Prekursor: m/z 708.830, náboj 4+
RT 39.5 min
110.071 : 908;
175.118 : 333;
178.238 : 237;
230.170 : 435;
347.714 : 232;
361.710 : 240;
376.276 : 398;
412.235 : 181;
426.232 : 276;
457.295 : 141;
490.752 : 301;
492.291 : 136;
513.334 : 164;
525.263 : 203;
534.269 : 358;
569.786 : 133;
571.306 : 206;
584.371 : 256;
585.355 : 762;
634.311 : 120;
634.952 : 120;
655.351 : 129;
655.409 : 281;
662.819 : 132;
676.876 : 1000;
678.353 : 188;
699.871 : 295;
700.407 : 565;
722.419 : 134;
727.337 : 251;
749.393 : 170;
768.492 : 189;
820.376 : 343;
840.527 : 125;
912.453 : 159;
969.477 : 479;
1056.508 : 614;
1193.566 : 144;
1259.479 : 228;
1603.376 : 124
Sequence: [TMT6plex]-QVQHEESAEGEADHSGYAGELGFR
Confidence: 99%
Modified residues: a TMT 6/10/11-plex tag on the N-terminus | Calculated monoisotopic mass: 2831.2950 Da | Intensity explained: 60% | Bond coverage: 18 of 23 | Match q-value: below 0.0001 | Protein match: Ubiquitin recognition factor in ER associated degradation 1 (UFD1, A0ABI7ZZC1) | Position in protein: 203-226 | Protein's organism: Felis catus | Neutral mass: 2831.291 Da | Residues the ladder does not order: Q1-V2, A12-D13, G19-E20, L21-F23
Assignments: [(110.071, "imm H"), (585.355, "b(3)"), (1056.508, "y(10)"), (969.477, "y(9)"), (230.170, "tag ion"), (534.269, "b(7)++"), (820.376, "b(13)++"), (175.118, "y(1)"), (490.752, "b(6)++"), (426.232, "b(5)++"), (727.337, "b(11)++"), (361.710, "b(4)++"), (525.263, "b(7)-H2O++"), (678.353, "y(6)"), (749.393, "y(7)"), (912.453, "y(8)"), (1193.566, "y(11)"), (457.295, "b(2)"), (492.291, "y(4)"), (722.419, "b(4)"), (569.786, "b(8)++"), (662.819, "b(10)++"), (634.311, "b(9)++")]

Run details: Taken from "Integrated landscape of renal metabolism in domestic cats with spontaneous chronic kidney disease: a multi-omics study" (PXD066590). The sample derives from Felis catus. Conditions of this sample: material: kidney cortex. The peptides result from digestion with trypsin. Measured on Orbitrap Fusion Lumos.